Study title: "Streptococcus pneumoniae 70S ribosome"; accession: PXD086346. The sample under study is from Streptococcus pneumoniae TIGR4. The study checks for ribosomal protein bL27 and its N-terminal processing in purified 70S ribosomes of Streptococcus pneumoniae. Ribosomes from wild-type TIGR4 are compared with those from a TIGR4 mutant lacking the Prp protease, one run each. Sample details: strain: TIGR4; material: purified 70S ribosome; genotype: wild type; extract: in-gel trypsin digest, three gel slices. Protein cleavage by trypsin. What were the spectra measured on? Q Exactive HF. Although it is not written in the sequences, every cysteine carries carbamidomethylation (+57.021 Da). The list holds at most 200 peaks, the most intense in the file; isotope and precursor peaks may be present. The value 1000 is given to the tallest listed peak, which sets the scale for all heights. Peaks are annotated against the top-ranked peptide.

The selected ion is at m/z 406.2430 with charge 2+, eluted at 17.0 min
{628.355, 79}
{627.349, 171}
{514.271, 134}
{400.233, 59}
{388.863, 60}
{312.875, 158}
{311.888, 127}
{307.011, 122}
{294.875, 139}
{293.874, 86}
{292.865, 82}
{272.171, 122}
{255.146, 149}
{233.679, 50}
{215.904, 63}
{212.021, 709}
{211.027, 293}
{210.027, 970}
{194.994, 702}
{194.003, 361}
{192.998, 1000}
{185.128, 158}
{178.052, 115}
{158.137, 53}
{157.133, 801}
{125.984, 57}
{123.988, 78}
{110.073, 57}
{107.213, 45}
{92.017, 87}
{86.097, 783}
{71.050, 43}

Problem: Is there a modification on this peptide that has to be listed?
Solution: No, none to report.

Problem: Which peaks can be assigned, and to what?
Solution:
272.171,y2
400.233,y3
514.271,y4
627.349,y5
185.128,b2
255.146,y2-NH3
157.133,a2
86.097,imm. L/I
158.137,a2 isotope
628.355,y5 isotope

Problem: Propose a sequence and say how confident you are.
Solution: AIINQPR
Assignment confidence: very strong